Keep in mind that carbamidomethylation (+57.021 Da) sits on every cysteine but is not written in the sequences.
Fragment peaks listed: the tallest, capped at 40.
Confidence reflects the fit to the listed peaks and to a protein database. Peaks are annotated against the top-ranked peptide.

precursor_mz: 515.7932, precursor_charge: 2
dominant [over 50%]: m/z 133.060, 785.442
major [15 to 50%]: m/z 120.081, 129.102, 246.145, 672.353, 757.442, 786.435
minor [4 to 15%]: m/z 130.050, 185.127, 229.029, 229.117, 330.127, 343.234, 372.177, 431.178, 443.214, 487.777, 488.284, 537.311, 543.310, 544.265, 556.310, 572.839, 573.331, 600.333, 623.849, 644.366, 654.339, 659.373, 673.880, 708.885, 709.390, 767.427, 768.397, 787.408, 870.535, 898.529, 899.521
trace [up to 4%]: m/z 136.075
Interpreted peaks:
ion	m/z
y1	133.060
y2	246.145
b3	343.234
b5	543.310
b6	672.353
b7	785.442
b8	898.529
y2-NH3	229.117
b6-H2O	654.339
b7-H2O	767.427
a6	644.366
a7	757.442
a8	870.535
internal AEE	330.127
internal EEL	372.177
internal TAEE	431.178
internal AEEL	443.214
Sequences that fit:
1. KLTAEELLN (0.99)
Modifications: none
Precursor error: +1.2 ppm
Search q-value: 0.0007
Protein: AP2-associated protein kinase 1 (AAK1, Q2M2I8)
Residues: 705-713
Species: Homo sapiens

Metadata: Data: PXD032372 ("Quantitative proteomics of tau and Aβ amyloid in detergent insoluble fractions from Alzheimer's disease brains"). The sample was sourced from Homo sapiens. Sample conditions: material: frontal cortex; clinical group: Alzheimer's disease. Digestion of the proteins employed Lys-N. Fragmentation by HCD; spectra measured on Orbitrap Eclipse.